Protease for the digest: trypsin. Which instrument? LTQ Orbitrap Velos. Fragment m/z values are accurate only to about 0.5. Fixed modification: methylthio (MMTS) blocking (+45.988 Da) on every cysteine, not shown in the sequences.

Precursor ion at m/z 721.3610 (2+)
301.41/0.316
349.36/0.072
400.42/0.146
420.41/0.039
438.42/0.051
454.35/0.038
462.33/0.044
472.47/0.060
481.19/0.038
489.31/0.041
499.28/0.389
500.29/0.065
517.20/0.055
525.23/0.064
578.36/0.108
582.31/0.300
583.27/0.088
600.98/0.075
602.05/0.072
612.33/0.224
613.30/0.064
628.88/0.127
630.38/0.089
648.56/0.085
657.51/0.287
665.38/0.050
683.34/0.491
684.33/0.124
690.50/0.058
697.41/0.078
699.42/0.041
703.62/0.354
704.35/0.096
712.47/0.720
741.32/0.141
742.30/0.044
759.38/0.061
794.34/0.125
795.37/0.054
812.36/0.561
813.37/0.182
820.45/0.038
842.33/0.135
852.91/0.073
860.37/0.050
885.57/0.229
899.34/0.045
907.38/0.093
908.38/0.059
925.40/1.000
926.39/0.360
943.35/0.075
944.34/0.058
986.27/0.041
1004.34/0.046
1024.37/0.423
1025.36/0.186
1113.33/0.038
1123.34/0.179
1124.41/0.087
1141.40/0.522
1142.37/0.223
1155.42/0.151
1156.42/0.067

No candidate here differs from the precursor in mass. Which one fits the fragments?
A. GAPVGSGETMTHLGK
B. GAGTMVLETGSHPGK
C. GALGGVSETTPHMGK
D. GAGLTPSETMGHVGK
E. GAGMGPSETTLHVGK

Answer: B (GAGTMVLETGSHPGK). Matching the b and y ions to the spectrum gives 3 for A, 19 for B, 4 for C, 4 for D and 3 for E.

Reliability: 99%
What each peak is: 925.40 (y9), 712.47 (precursor-H2O 2+), 812.36 (y8), 1141.40 (b12), 683.34 (y7), 1024.37 (y10), 499.28 (b6-H2O), 926.39 (y9 M+1), 301.41 (y3), 582.31 (y6), 657.51 (y13 2+), 612.33 (b7-H2O), 1142.37 (b12 M+1), 1025.36 (y10 M+1), 813.37 (y8 M+1), 1123.34 (b12-H2O), 1155.42 (y11), 741.32 (b8-H2O), 842.33 (b9-H2O), 628.88 (y12 2+), 794.34 (y8-H2O), 684.33 (y7 M+1), 578.36 (y11 2+), 907.38 (y9-H2O), 630.38 (b7), 583.27 (y6 M+1), 1124.41 (b12-H2O M+1), 648.56 (y13-H2O 2+ or b14 2+), 1156.42 (y11 M+1), 500.29 (b6-H2O M+1), 613.30 (b7-H2O M+1), 525.23 (y5), 759.38 (b8), 517.20 (b6), 860.37 (b9), 665.38 (y7-H2O), 1004.34 (b11), 899.34 (b10-H2O), 742.30 (b8-H2O M+1), 489.31 (a6), 986.27 (b11-H2O)